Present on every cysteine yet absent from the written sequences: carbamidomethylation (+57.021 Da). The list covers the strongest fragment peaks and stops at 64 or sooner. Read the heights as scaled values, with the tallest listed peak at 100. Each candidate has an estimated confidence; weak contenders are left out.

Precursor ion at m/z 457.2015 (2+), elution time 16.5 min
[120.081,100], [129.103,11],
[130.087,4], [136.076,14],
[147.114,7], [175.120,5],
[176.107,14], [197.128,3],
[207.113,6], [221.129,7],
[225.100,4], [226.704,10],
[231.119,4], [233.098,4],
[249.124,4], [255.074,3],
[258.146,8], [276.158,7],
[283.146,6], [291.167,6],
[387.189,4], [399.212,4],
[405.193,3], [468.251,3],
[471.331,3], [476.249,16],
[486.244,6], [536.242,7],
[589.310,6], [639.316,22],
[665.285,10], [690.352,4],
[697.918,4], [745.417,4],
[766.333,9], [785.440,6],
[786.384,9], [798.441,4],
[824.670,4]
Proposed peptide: FTEMEEK
ID confidence: 99%
Modified residues: none
Calculated monoisotopic mass: 912.3899 Da
Precursor error: -1.6 ppm
Matched intensity: 50%
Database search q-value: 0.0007
Taxon: Homo sapiens
Precursor neutral mass: 912.388 Da
Specificity: one end was not made by the enzyme
Order taken from the database: M4-E5
Peak identities: 120.081 Imm-F | 129.103 y1-H2O | 130.087 y1-NH3 | 147.114 y1 | 221.129 a2 | 249.124 b2 | 258.146 y2-H2O | 276.158 y2 | 387.189 y3-H2O | 536.242 y4 | 665.285 y5 | 766.333 y6

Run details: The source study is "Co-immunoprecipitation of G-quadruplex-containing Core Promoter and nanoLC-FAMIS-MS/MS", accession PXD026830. The sample derives from Homo sapiens. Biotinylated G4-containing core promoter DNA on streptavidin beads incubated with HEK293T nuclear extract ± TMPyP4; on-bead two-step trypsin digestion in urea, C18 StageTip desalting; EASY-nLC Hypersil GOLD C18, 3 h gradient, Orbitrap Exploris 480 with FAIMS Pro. Sample conditions: strain: HEK293T; material: nuclear extract; extract: pull-down with biotinylated G4-containing core promoter DNA; treatment: vehicle (DMSO). Protease for the digest: trypsin. Mass spectrometer Orbitrap Exploris 480, fragmentation HCD.